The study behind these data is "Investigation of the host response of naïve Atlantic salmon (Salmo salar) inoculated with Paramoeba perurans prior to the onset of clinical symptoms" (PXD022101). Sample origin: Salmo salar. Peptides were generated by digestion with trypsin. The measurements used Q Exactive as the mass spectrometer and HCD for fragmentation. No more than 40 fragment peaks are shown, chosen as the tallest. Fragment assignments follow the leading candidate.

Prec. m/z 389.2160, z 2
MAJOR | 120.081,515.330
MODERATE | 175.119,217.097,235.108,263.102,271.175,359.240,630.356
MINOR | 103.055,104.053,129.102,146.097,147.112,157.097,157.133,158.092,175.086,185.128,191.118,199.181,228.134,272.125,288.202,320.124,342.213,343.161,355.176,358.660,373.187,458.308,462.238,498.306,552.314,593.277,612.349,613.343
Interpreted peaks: 175.119 = y1 +R, 288.202 = y2 +L, 359.240 = y3 +A, 458.308 = y4 +V, 515.330 = y5 +G, 630.356 = y6 +D, 263.102 = b2 +FD, 320.124 = b3 +G, 158.092 = y1-NH3, 271.175 = y2-NH3, 342.213 = y3-NH3, 498.306 = y5-NH3, 612.349 = y6-H2O, 235.108 = a2, 129.102 = int. GV-CO, 157.097 = int. GV, 157.133 = int. AL-CO, 185.128 = int. AL, 228.134 = int. GVA, 272.125 = int. DGV, 343.161 = int. DGVA, 120.081 = F immonium
Peptide: FDGVALR
P(correct): 99%
Lower-ranked matches: none found
Chemical formula: C35H56N10O10; Calculated mass: 776.4181 Da; Error: -0.8 ppm; Explained intensity: 85%; Backbone bonds with an ion: 6 of 6; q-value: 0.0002; Source protein: von Willebrand factor (vwf, A0ABM3CDC4); Organism: Salmo salar